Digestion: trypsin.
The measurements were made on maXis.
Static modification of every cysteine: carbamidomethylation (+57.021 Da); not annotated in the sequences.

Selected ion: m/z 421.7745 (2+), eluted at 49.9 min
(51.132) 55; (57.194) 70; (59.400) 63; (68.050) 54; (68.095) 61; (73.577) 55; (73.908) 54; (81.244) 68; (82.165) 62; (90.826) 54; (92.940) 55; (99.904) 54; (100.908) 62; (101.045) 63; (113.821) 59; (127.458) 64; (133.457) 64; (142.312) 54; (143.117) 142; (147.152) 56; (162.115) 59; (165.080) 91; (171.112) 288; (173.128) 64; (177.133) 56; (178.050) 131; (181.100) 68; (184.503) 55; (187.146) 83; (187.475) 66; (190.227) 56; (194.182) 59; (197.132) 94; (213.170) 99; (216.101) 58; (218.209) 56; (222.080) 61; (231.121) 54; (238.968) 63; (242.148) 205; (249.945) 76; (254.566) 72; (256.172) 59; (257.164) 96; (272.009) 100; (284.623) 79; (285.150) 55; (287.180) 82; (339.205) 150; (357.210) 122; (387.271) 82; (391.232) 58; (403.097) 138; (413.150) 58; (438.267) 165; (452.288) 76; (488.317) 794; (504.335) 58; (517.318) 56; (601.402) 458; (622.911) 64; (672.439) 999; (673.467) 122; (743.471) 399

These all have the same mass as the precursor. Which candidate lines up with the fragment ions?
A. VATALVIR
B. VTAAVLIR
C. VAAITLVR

C - VAAITLVR. The b and y ion matches total 4 for A, 1 for B and 7 for C.

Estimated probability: 0.99
Ions assigned: y3 = 387.27 | y4 = 488.32 | y5 = 601.40 | y6 = 672.44 | y7 = 743.47 | b2 = 171.11 | b3 = 242.15 | y2-NH3 = 257.16 | b5-H2O = 438.27 | a2 = 143.12 | internal-AAIT = 357.21